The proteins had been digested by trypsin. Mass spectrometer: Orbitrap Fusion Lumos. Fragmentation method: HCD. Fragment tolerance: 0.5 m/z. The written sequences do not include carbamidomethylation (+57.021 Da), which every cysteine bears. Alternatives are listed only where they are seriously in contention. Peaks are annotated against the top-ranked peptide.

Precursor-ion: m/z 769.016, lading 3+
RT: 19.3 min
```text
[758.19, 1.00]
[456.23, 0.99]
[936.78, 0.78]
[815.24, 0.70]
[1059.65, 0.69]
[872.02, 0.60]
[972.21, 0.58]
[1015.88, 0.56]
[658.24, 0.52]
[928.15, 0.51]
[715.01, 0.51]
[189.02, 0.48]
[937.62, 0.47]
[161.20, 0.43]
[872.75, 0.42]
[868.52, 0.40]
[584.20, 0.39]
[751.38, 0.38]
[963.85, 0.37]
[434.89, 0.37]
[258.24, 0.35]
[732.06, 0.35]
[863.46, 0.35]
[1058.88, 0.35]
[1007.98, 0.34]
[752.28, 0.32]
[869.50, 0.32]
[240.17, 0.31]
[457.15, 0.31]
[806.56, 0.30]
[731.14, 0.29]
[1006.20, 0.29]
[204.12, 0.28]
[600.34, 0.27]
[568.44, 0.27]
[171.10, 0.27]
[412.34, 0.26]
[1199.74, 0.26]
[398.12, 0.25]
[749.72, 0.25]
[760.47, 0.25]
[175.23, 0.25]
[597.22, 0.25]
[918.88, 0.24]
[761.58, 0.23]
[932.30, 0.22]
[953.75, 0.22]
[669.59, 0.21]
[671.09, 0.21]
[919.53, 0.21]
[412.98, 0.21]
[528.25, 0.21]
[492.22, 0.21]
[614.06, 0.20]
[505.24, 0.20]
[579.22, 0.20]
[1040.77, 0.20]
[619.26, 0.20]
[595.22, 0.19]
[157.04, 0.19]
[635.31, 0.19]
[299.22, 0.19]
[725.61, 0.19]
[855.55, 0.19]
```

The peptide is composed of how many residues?
It contains 21 residues.

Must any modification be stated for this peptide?
No modifications to list.

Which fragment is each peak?
y1 +R (175.23); y4 +PSP (456.23); y5 +K (584.20); y6 +F (731.14); y7 +H (868.52); y7++ (434.89); y8++ +D (492.22); y10 +TD (1199.74); y10++ (600.34); y11++ +D (658.24); y13++ +SL (758.19); y14++ +N (815.24); y15++ +N (872.02); y16++ +E (936.78); y17++ +A (972.21); y18++ +S (1015.88); y19++ +S (1058.88); b2 +ST (189.02); y1-H2O (157.04); b2-H2O (171.10); b12-H2O++ (595.22); a2 (161.20); y4 M+1 (457.15)

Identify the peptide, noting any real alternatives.
STSSAENNSLDTDDHFKPSPR (prob. 99%)

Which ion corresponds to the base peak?
Ion y13++ is the peak at m/z 758.19: the last 13 residues (SLDTDDHFKPSPR), charge 2+.